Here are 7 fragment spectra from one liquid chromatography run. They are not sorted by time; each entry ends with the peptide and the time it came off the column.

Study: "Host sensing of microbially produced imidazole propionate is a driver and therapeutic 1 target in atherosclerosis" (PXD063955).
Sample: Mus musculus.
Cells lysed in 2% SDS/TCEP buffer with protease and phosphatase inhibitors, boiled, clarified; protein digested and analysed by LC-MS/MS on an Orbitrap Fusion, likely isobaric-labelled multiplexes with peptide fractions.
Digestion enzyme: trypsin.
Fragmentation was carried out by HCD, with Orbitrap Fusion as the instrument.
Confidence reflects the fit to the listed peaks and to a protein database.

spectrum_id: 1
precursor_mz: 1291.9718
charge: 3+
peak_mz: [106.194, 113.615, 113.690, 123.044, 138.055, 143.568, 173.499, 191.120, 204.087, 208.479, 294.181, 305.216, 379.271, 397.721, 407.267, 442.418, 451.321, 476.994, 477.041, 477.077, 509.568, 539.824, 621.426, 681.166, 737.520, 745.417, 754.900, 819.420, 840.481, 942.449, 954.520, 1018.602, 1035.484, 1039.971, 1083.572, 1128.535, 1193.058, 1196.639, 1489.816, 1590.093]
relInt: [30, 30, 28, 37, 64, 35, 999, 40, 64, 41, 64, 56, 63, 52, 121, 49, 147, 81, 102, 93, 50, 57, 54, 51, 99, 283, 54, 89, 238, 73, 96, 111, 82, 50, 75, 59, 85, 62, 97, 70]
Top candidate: (+304.21)-K(+304.21)PEDWDEEMDGEWEPPVIQ(+0.98)NPEYK(+304.21) (high) or (+304.21)-K(+304.21)PEDWDEEMDGEWEPPVIQN(+0.98)PEYK(+304.21) (very low)
Matched peaks for the leading candidate: 294.181 = int. PPV | 305.216 = intact tag | 407.267 = int. PPVI | 451.321 = y1 | 539.824 = b4^2+ | 737.520 = b1 | 745.417 = y10^2+ | 754.900 = b7^2+ | 819.420 = b8^2+ | 840.481 = y4 | 942.449 = b10^2+ | 954.520 = y5 | 1035.484 = b12^2+ | 1083.572 = y6 | 1128.535 = b13^2+ | 1193.058 = b14^2+ | 1196.639 = y7 | 1489.816 = y10
tR = 248.0 min

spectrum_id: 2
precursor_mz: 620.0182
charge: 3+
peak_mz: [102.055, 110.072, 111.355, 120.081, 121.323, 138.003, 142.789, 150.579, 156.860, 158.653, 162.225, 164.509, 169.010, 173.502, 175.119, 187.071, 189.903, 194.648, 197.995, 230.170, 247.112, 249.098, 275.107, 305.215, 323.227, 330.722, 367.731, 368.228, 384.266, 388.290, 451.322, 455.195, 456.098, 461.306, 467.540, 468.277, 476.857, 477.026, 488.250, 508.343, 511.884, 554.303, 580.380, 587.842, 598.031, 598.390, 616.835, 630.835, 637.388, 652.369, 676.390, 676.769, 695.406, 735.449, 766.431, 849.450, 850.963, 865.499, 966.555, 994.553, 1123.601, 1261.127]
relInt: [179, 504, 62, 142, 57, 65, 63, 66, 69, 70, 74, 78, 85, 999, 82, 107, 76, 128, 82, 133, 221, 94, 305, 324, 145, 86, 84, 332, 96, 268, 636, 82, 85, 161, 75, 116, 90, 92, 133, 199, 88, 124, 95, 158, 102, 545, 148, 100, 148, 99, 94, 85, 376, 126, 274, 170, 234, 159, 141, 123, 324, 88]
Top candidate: FK(+304.21)DLGEEHFK(+304.21) (very high)
Matched peaks: 102.055 = E immonium | 110.072 = H immonium | 120.081 = F immonium | 305.215 = intact tag | 368.228 = y3^2+ | 451.322 = y1 | 580.380 = b2 | 598.390 = y2 | 630.835 = b8^2+ | 695.406 = b3 | 735.449 = y3 | 966.555 = a6 | 994.553 = b6 | 1123.601 = b7
tR = 68.5 min

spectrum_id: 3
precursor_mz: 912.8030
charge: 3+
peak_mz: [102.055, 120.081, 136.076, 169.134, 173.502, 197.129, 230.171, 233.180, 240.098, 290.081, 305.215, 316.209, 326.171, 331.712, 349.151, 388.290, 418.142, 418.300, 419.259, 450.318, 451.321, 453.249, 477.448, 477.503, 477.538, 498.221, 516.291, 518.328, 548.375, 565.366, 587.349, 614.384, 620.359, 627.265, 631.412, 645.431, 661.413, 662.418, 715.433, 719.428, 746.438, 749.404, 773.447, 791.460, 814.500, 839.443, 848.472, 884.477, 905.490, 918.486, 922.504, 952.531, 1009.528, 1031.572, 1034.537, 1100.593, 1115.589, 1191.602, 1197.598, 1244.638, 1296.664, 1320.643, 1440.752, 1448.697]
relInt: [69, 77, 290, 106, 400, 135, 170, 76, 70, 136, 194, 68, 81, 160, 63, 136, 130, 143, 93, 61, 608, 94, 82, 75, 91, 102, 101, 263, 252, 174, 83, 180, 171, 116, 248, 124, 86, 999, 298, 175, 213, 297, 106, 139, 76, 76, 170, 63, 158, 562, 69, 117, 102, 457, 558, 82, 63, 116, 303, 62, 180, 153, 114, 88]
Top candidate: (+304.21)-ISDVEGEYVPVEGDEVTYK(+304.21) (very high)
Matched peaks: 102.055 = E immonium | 136.076 = Y immonium | 305.215 = intact tag | 326.171 = int. PVE | 418.300 = b1 | 451.321 = y1 | 498.221 = int. PVEGD | 614.384 = y2 | 620.359 = b3 | 627.265 = int. PVEGDE | 715.433 = y3 | 719.428 = b4 | 814.500 = y4 | 848.472 = b5 | 905.490 = b6 | 1034.537 = b7 | 1115.589 = y7 | 1197.598 = b8 | 1244.638 = y8 | 1296.664 = b9 | 1440.752 = y10
tR = 209.0 min

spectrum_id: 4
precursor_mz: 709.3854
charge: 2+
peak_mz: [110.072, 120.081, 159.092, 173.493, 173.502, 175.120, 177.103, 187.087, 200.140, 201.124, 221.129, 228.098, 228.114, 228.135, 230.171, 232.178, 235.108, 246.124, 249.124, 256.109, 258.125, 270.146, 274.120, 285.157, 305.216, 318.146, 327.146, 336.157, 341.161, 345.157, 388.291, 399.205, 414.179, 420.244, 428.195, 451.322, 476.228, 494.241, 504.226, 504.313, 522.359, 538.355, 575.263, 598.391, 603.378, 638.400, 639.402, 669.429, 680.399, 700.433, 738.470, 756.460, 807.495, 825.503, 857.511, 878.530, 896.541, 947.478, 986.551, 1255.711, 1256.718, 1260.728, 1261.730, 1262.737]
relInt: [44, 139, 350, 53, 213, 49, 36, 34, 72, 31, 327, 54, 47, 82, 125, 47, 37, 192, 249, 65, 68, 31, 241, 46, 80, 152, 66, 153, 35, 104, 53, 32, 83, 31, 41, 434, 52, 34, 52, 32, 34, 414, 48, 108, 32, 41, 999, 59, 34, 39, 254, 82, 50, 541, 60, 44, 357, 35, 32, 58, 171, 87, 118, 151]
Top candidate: TFSWASVTSK(+304.21) (very high)
Matched peaks: 120.081 = F immonium | 159.092 = W immonium | 201.124 = int. VT | 221.129 = a2 | 235.108 = int. FS | 246.124 = int. SW-28 | 249.124 = b2 | 256.109 = int. SW-18 | 258.125 = int. WA | 274.120 = int. SW | 305.216 = intact tag | 318.146 = b3-18 | 327.146 = int. SWA-18 | 336.157 = b3 | 345.157 = int. SWA | 451.322 = y1 | 504.226 = b4-18 | 538.355 = y2 | 575.263 = b5-18 | 639.402 = y3 | 738.470 = y4 | 807.495 = y5-18 | 825.503 = y5 | 878.530 = y6-18 | 896.541 = y6
tR = 128.4 min

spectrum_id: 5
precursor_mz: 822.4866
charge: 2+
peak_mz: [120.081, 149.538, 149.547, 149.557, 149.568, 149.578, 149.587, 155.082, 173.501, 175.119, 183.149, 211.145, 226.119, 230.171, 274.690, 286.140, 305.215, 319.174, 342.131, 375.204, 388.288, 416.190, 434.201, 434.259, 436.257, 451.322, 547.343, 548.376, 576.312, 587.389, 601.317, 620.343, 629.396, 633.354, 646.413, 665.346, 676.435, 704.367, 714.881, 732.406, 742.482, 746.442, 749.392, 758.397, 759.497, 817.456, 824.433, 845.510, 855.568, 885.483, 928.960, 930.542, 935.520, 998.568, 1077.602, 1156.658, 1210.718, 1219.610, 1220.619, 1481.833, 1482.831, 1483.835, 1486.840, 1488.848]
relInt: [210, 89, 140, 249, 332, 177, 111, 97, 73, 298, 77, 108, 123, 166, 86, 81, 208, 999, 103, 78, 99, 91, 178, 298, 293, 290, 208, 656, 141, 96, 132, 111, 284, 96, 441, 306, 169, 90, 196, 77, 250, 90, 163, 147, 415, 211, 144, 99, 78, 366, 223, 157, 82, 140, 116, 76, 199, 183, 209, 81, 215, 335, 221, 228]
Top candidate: (+304.21)-ELVIPLIQN(+0.98)GSR (very high)
Matched peaks: 175.119 = y1 | 305.215 = intact tag | 319.174 = y3 | 416.190 = y4-18 | 434.201 = y4 | 434.259 = b1 | 547.343 = b2 | 646.413 = b3 | 759.497 = b4 | 885.483 = y8 | 998.568 = y9 | 1210.718 = y11
tR = 242.1 min

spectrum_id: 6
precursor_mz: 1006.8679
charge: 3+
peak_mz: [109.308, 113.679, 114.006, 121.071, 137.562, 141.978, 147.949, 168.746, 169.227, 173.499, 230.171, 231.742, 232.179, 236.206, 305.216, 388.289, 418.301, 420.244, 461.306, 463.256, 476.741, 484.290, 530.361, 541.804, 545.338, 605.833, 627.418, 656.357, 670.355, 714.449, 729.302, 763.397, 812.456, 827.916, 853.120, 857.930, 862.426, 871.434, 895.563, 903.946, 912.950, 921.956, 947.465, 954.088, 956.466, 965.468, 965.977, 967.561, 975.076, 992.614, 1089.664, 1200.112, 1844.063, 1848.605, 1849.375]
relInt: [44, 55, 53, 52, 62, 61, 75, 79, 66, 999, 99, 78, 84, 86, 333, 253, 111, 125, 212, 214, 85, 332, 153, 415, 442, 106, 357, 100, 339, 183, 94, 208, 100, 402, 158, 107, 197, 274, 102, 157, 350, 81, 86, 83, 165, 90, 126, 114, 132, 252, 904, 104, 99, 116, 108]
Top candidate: (+304.21)-DK(+304.21)DDQEWESTSPPK(+304.21)PTVF (very high)
Matched peaks: 305.216 = intact tag | 420.244 = b1 | 463.256 = y4 | 484.290 = b3^2+ | 530.361 = int. PK(+304.21) | 541.804 = b4^2+ | 545.338 = y7^2+ | 605.833 = b5^2+ | 627.418 = int. PPK(+304.21) | 670.355 = b6^2+ | 714.449 = int. SPPK(+304.21) | 763.397 = b7^2+ | 827.916 = b8^2+ | 862.426 = b9-18^2+ | 871.434 = b9^2+ | 895.563 = y5 | 912.950 = b10-18^2+ | 921.956 = b10^2+ | 956.466 = b11-18^2+ | 965.468 = b11^2+ | 965.977 = b11^2+ isotope | 992.614 = y6 | 1089.664 = y7
tR = 167.5 min

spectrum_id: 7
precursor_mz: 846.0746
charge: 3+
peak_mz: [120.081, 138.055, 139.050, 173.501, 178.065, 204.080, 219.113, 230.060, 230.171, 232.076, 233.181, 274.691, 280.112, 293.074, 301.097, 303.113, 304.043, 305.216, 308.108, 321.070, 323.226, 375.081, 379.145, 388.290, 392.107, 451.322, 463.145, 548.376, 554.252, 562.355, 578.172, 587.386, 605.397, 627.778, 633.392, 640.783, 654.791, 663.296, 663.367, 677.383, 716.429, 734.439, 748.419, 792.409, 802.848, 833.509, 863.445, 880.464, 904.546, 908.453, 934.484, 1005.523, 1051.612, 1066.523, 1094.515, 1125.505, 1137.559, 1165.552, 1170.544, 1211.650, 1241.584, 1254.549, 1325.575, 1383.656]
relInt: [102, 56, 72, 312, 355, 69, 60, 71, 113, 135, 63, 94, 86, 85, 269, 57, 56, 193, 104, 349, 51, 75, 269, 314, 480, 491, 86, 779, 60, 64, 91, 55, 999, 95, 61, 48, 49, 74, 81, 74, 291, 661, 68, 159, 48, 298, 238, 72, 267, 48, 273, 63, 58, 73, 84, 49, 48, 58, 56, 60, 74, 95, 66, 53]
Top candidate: C(+57.02)C(+57.02)AADDK(+304.21)EAC(+57.02)FAVEGPK(+304.21) (very high)
Matched peaks: 120.081 = F immonium | 204.080 = int. C(+57.02)A-28 | 219.113 = int. FA | 232.076 = int. C(+57.02)A | 274.691 = y2^2+ | 280.112 = int. C(+57.02)F-28 | 293.074 = a2 | 303.113 = int. C(+57.02)AA | 305.216 = intact tag | 308.108 = int. C(+57.02)F | 321.070 = b2 | 379.145 = int. AC(+57.02)F | 392.107 = b3 | 451.322 = y1 | 463.145 = b4 | 548.376 = y2 | 554.252 = b7-18^2+ | 562.355 = int. K(+304.21)E | 578.172 = b5 | 587.386 = y3-18 | 605.397 = y3 | 627.778 = b8^2+ | 633.392 = int. K(+304.21)EA | 663.296 = b9^2+ | 663.367 = int. DDK(+304.21) | 677.383 = int. DK(+304.21)E | 716.429 = y4-18 | 734.439 = y4 | 748.419 = int. DK(+304.21)EA | 792.409 = int. DDK(+304.21)E | 833.509 = y5 | 904.546 = y6 | 1051.612 = y7 | 1125.505 = b7 | 1211.650 = y8 | 1254.549 = b8 | 1325.575 = b9
tR = 88.8 min